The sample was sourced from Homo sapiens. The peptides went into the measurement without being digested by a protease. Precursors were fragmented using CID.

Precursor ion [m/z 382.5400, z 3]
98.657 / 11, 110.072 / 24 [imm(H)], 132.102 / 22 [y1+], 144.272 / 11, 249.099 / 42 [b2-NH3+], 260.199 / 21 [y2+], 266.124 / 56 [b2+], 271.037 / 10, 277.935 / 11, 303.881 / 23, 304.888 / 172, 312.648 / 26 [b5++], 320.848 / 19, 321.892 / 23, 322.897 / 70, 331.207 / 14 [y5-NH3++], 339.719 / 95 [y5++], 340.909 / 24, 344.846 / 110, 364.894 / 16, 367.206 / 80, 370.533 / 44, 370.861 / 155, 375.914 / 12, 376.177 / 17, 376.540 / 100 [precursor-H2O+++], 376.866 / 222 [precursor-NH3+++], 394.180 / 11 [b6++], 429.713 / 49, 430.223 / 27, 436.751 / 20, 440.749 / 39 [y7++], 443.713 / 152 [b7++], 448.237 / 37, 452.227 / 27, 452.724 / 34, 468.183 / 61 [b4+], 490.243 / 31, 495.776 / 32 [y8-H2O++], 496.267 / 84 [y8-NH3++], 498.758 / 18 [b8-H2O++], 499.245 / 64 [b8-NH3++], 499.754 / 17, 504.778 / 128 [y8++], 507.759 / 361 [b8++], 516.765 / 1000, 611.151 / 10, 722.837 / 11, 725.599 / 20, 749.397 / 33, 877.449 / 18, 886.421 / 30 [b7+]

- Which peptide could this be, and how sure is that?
  HQSDRYVKI (99%)

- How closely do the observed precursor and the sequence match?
  The theoretical m/z is 382.5402, which gives an error of -0.6 ppm.